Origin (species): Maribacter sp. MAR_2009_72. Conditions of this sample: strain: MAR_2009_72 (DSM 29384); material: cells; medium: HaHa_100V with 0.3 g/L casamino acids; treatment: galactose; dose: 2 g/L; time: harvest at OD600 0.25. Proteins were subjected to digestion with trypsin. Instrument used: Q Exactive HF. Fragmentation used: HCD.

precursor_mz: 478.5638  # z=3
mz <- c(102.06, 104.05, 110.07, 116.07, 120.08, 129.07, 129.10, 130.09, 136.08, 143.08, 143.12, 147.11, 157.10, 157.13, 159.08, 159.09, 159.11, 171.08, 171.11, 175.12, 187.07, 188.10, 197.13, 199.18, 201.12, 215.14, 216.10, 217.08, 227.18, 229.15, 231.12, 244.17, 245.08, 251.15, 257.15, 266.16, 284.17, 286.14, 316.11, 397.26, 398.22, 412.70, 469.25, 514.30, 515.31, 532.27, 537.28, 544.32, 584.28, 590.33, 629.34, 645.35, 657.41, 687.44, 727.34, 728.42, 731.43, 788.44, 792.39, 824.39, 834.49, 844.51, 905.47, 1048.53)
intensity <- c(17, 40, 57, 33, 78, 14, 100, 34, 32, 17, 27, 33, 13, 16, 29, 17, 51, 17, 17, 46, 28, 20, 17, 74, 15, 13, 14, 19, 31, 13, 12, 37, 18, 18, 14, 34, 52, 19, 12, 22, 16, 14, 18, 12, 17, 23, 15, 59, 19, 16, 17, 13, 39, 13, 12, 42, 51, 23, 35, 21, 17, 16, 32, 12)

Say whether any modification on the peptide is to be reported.
No, none to report.

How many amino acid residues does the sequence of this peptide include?
Length: 12 residues.

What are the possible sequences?
NTDADEMLFIHK
Confidence: very strong

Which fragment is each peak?
  102.06 imm. E
  104.05 imm. M
  110.07 imm. H
  120.08 imm. F
  129.10 y1-18
  130.09 y1-17
  147.11 y1
  188.10 a2
  216.10 b2
  266.16 y2-18
  284.17 y2
  316.11 ADE internal
  397.26 y3
  398.22 FIH internal
  544.32 y4
  657.41 y5
  788.44 y6

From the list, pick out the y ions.
y1, y2, y3, y4, y5 and y6.

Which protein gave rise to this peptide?
Homogentisate 1,2-dioxygenase (SAMN05192545_0131, A0ABY0TYU0, Maribacter dokdonensis), residues 118 to 129.